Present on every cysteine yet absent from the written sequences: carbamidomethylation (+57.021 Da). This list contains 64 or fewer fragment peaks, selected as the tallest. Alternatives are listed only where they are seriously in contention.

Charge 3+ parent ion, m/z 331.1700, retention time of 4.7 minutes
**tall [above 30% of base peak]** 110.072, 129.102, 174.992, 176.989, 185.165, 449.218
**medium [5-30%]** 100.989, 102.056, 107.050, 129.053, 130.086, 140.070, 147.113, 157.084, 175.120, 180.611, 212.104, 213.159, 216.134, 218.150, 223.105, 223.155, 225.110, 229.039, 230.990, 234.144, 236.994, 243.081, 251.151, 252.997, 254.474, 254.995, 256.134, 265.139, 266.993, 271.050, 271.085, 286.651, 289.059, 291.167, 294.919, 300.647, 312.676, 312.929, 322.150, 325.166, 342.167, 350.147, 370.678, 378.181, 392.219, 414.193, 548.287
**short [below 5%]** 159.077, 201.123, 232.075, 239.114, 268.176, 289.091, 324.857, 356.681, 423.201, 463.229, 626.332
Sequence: [-17.0265]-QTHIHTGSK
Probability correct: 99%
Other possibilities: n/a
Modifications: cyclisation to pyroglutamate on the N-terminus; Chemical formula: C42H66N14O14; Error: -0.1 ppm; Intensity explained: 34%; Organism: Salmo salar; Measured neutral mass: 990.488 Da
Marked peaks: 110.07 (H immonium), 129.10 (y1-H2O), 130.09 (y1-NH3), 147.11 (y1), 350.15 (b3), 325.17 (prec-H2O+++), 234.14 (y2), 291.17 (y3), 300.65 (b5++), 256.13 (y5-H2O++), 392.22 (y4), 370.68 (b7-H2O++), 322.15 (a3), 216.13 (y2-H2O), 312.68 (y6-H2O++), 265.14 (y5++), 414.19 (b8-H2O++), 342.17 (b6-H2O++), 423.20 (b8++), 463.23 (b4)

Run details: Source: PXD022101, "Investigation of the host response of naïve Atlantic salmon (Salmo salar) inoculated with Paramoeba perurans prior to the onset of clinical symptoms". Species: Salmo salar. Recorded for this sample: material: blood serum. Protease used: trypsin. Precursors were fragmented using HCD; instrument: Q Exactive.